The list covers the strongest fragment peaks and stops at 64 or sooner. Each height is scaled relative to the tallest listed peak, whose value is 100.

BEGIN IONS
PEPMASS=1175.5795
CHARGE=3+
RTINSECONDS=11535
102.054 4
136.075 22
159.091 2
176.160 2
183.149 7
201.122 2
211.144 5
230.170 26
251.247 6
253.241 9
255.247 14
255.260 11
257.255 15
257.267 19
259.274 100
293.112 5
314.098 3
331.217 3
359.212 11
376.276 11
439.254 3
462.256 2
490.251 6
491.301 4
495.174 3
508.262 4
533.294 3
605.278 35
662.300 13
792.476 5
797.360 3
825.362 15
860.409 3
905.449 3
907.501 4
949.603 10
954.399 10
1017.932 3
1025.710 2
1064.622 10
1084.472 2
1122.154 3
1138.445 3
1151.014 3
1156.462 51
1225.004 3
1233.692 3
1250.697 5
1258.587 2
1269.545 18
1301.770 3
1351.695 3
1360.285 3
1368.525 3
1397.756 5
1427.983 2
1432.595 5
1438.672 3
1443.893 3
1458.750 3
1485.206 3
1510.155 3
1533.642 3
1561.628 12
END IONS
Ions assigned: y_1+ +K[+229.1629] at 376.28, y_2+ +D at 491.30, y_4+ +TK[+229.1629] at 949.60, y_5+ +D at 1064.62, y_6+ +W at 1250.70, b_1+ +[+229.1629]-E at 359.21, b_2+ +M at 490.25, b_3+ +N[+0.9840] at 605.28, b_4+ +G at 662.30, b_5+ +Y at 825.36, b_6+ +E at 954.40, b_8+ +SD at 1156.46, b_9+ +L at 1269.55, b_10+ +Y at 1432.60, y_6-NH3+ at 1233.69, b_8-H2O+ at 1138.45, a_1+ at 331.22, a_2+ at 462.26, int PL-CO at 183.15, int PL at 211.14, int YE at 293.11, int PLLD at 439.25, imm E at 102.05, imm Y at 136.08, imm W at 159.09, intact tag at 230.17
Interpretation: [+229.1629]-EMN[+0.9840]GYESDLYEPLLDQFWDTK[+229.1629]DK[+229.1629], probability 0.99
Molecular formula: C151[13C]12H241N30[15N]3O51S
Theoretical neutral mass: 3523.7314 Da
Error: -4.2 ppm
From protein: Uncharacterized protein (MGAL_10B083541, A0A8B6H0J3)
Location: 99-121
Protein's organism: Mytilus galloprovincialis
Observed mass: 3523.717 Da

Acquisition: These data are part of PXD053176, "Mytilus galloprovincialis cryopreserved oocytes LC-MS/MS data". The sample was prepared from Mytilus galloprovincialis. Sample conditions: material: oocytes; multiplexed conditions: seawater control, DMSO 1.5 M, ethylene glycol 1.5 M, each cryoprotectant with flash freezing or monitored slow freezing; fraction: 5. Protein cleavage by trypsin. For these measurements the instrument was LTQ Orbitrap Elite.